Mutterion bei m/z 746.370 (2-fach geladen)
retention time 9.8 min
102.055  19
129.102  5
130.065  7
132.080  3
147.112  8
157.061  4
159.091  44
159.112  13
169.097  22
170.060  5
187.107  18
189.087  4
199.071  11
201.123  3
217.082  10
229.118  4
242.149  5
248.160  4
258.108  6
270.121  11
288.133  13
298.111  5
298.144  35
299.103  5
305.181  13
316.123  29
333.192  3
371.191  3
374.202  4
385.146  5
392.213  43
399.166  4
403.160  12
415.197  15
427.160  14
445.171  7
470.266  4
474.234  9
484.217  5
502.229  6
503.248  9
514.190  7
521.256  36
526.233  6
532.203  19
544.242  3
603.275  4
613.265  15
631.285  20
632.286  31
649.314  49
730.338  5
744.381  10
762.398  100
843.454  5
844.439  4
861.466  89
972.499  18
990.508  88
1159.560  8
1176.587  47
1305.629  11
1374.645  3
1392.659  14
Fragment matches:
- 147.112: y(1)+ +K
- 248.160: y(2)+ +T
- 305.181: y(3)+ +G
- 392.213: y(4)+ +S
- 521.256: y(5)+ +E
- 649.314: y(6)+ +Q
- 762.398: y(7)+ +I
- 861.466: y(8)+ +V
- 990.508: y(9)+ +E
- 1176.587: y(10)+ +W
- 1305.629: y(11)+ +E
- 1392.659: y(12)+ +S
- 187.107: b(2)+ +VS
- 502.229: b(4)+ +EW
- 730.338: b(6)+ +EV
- 129.102: y(1)-H2O+
- 374.202: y(4)-H2O+
- 503.248: y(5)-H2O+
- 632.286: y(6)-NH3+
- 744.381: y(7)-H2O+
- 843.454: y(8)-H2O+
- 844.439: y(8)-NH3+
- 972.499: y(9)-H2O+
- 1159.560: y(10)-NH3+
- 1374.645: y(12)-H2O+
- 169.097: b(2)-H2O+
- 484.217: b(4)-H2O+
- 613.265: b(5)-H2O+
- 159.112: a(2)+
- 474.234: a(4)+
- 189.087: internal SE-CO
- 199.071: internal SE-H2O
- 201.123: internal EV-CO
- 217.082: internal SE
- 229.118: internal EV
- 242.149: internal IQ
- 258.108: internal QE
- 371.191: internal IQE
- 403.160: internal SEW
- 415.197: internal WEV
- 427.160: internal EWE-H2O
- 445.171: internal EWE
- 532.203: internal SEWE
- 544.242: internal EWEV
- 102.055: imm E
- 159.091: imm W
Top candidate: VSEWEVIQESGTK [0.99]
Theoretical neutral mass: 1490.7253 Da
Matched intensity: 84%
Bonds covered: 12 of 12
Observed mass: 1490.725 Da
Order not fixed by the main ion series: none

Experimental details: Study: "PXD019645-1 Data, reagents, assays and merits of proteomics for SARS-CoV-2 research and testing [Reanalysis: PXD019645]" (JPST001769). Digestion of the proteins employed trypsin. Instrument of acquisition: Orbitrap Fusion Lumos.